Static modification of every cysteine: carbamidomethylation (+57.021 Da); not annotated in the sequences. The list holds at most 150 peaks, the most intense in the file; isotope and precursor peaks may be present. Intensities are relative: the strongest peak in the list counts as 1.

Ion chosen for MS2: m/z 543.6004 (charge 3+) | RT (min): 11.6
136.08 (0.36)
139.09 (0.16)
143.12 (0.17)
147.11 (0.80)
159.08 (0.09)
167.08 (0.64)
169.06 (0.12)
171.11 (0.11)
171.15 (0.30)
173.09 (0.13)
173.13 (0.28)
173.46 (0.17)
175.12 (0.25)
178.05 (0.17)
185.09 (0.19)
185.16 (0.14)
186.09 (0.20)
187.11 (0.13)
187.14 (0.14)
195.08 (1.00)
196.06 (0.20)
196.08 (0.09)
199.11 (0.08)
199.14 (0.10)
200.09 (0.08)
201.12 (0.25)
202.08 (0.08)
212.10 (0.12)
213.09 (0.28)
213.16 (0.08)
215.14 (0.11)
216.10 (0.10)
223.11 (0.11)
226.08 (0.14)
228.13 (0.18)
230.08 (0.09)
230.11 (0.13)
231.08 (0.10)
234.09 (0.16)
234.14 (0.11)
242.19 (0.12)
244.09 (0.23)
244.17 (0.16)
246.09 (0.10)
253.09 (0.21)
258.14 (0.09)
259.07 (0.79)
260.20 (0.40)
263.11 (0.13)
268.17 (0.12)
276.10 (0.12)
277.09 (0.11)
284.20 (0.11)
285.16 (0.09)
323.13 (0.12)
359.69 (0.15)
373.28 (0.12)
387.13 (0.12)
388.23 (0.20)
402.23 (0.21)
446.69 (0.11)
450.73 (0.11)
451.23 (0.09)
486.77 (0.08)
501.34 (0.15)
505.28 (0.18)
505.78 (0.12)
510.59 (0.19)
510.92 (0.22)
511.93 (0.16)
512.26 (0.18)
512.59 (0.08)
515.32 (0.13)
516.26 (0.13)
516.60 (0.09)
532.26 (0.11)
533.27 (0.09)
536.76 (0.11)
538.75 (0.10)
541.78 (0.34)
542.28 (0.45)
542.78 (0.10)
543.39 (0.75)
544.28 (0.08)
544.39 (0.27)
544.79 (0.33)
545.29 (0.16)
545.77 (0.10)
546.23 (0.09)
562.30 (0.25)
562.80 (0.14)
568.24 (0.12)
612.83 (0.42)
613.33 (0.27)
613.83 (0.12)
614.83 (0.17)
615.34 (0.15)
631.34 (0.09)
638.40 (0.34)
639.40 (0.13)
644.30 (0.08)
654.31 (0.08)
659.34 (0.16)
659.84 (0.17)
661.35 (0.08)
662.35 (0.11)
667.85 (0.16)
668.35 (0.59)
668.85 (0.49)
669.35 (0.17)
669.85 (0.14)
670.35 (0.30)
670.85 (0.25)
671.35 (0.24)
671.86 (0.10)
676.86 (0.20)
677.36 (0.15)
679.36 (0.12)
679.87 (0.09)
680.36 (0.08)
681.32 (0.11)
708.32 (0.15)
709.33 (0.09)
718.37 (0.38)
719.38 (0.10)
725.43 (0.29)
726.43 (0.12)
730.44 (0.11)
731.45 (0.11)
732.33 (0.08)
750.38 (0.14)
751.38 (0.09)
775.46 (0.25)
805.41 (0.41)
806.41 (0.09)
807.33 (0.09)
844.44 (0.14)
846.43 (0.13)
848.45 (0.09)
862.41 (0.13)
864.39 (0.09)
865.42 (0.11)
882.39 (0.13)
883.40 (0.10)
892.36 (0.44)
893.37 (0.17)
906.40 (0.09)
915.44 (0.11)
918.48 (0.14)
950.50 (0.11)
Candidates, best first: {"EM(ox)QTNSFHHQLIK": "secure"}
Theoretical neutral mass: 1627.7777 Da; Precursor error: +1.0 ppm; Bond coverage: 11 of 12; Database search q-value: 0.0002; Observed mass: 1627.779 Da; Stretches of unproven order: S6-F7
Assigned peaks: 147.11 y1, 260.20 y2, 373.28 y3, 187.14 y3++, 501.34 y4, 638.40 y5, 775.46 y6, 388.23 y6++, 505.28 y8++, 562.30 y9++, 612.83 y10++, 676.86 y11++, 750.38 y12++, 277.09 b2, 242.19 y2-H2O, 667.85 y11-H2O++, 668.35 y11-NH3++, 718.37 y12-CH4SO++, 213.09 b2-CH4SO, 259.07 b2-H2O, 387.13 b3-H2O, 516.26 int HHQL, 505.78 y8++ isotope, 562.80 y9++ isotope, 613.33 y10++ isotope, 613.83 y10++ 2nd isotope, 639.40 y5 isotope, 668.85 y11-NH3++ isotope, 669.35 y11-NH3++ 2nd isotope, 669.85 y11-NH3++ 3rd isotope, 677.36 y11++ isotope

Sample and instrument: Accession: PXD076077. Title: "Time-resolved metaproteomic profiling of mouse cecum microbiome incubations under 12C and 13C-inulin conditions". Protease for the digest: trypsin. MS/MS on Orbitrap Fusion, fragmentation by HCD.